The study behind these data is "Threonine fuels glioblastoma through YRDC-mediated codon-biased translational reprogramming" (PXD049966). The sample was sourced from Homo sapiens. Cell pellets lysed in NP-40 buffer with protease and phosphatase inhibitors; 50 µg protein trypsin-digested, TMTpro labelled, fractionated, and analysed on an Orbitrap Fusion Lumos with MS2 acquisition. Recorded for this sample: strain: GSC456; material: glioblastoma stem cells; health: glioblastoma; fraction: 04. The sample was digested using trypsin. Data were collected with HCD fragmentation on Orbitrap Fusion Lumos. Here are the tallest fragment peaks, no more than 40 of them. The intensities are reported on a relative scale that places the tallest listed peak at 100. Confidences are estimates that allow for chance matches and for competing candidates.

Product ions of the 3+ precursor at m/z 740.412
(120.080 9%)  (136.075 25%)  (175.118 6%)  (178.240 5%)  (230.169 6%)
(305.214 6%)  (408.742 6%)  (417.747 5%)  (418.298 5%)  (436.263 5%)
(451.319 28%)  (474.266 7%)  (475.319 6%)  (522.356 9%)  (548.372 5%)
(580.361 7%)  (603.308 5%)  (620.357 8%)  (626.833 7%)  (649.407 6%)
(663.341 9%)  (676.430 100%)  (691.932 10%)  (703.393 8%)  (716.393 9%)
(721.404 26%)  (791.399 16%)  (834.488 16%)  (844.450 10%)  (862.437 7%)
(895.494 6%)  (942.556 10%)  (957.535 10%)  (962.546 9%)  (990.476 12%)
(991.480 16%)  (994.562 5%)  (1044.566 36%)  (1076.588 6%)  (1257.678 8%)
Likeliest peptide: [TMTpro]-SLDTLQNVSLQLEGLER
Conf.: near certain
Intensity explained: 35%
Protein's organism: Homo sapiens
Measured neutral mass: 2218.214 Da
Order taken from the database: S1-D3, G14-E16
Ion assignments:
y1	175.12
y4	474.27
y5	603.31
y6	716.39
y7	844.45
y8	957.54
y9	1044.57
y11	1257.68
b3	620.36
b4	721.40
b5	834.49
b6	962.55
b7	1076.59
b4-18	703.39
cleaved tag	305.21